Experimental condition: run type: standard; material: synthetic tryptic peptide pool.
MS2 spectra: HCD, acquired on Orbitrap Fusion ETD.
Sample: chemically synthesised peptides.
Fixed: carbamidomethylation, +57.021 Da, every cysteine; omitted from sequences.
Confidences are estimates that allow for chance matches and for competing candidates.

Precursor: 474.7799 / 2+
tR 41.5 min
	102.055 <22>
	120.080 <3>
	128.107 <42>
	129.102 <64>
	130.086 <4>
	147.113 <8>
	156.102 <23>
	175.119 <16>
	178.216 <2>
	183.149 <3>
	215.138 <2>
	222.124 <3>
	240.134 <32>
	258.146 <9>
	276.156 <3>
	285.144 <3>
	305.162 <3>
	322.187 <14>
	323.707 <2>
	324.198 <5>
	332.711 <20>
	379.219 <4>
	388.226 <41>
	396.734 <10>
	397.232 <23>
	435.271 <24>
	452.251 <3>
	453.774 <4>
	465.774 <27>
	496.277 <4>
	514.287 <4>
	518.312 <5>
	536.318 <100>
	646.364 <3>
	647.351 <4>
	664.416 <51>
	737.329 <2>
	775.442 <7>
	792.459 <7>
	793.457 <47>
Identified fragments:
175.119  y1 +R
322.187  y2 +F
435.271  y3 +L
536.318  y4 +T
664.416  y5 +K
332.711  y5++
793.457  y6 +E
397.232  y6++
156.102  b1 +(ac)-L
285.144  b2 +E
514.287  b4 +KT
305.162  y2-NH3
518.312  y4-H2O
323.707  y5-H2O++
324.198  y5-NH3++
775.442  y6-H2O
388.226  y6-H2O++
496.277  b4-H2O
128.107  a1
465.774  precursor-H2O++
215.138  int(TL)
240.134  int(EK-H2O)
258.146  int(EK)
102.055  Imm-E
120.080  Imm-F
Best hit: (ac)-LEKTLFR
Chance of being right: 90%
Molecular formula: C44H73N11O12
Precursor error: +1.3 ppm
Intensity explained: 81%
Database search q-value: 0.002
Neutral mass: 947.545 Da
Stretches of unproven order: none